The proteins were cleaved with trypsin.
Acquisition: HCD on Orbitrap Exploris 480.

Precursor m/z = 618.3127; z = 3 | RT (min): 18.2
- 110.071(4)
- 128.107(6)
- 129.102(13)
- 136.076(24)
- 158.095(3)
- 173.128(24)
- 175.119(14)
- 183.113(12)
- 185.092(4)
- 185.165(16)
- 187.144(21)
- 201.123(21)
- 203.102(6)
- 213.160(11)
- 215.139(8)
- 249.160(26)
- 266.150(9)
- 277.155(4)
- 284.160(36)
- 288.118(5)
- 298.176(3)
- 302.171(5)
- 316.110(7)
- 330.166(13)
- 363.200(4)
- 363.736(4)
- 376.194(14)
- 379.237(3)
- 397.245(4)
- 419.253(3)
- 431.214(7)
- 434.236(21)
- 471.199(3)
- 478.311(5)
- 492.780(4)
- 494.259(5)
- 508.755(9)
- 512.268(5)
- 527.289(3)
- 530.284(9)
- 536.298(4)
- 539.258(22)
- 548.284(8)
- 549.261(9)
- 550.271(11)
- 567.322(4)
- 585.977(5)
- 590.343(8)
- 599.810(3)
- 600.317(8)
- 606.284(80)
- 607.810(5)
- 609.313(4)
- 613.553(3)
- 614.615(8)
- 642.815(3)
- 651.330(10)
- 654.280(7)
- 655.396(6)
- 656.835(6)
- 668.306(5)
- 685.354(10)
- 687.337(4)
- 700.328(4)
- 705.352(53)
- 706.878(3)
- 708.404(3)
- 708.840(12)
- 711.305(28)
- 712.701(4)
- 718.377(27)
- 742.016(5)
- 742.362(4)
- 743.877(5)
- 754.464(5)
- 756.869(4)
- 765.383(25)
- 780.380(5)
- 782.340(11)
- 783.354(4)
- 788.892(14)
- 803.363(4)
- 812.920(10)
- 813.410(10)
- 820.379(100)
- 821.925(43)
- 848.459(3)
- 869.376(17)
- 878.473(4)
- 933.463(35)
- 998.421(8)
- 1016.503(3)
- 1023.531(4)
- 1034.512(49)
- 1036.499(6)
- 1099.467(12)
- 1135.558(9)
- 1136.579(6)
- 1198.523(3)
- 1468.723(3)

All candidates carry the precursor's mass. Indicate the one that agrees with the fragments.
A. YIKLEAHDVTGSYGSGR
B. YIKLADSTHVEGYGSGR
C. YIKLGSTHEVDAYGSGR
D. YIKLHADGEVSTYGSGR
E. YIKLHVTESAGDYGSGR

(E)
The matched b and y ions number 6 for A, 6 for B, 6 for C, 8 for D and 18 for E.

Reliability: firm
Matched peaks: 110.071 [Imm-H] | 136.076 [Imm-Y] | 158.095 [y1-NH3] | 175.119 [y1] | 249.160 [a2] | 277.155 [b2] | 288.118 [int. ESA] | 330.166 [int. VTE] | 376.194 [y4] | 419.253 [b7-H2O++] | 478.311 [int. KLHV] | 492.780 [b8++] | 527.289 [b9-H2O++] | 536.298 [b9++] | 539.258 [y5] | 600.317 [b11++] | 654.280 [y6] | 655.396 [b5] | 668.306 [y13++] | 711.305 [y7] | 754.464 [b6] | 780.380 [y15-NH3++] | 782.340 [y8] | 788.892 [y15++] | 869.376 [y9] | 998.421 [y10] | 1099.467 [y11] | 1198.523 [y12]
Probably mixed in: VTTLDVGDATSR (2+, m/z 617.82): 201.123 [b2] | 302.171 [b3] | 363.200 [y3] | 434.236 [y4] | 530.284 [b5] | 549.261 [y5] | 606.284 [y6] | 705.352 [y7] | 820.379 [y8] | 933.463 [y9] | 1034.512 [y10] | 1135.558 [y11]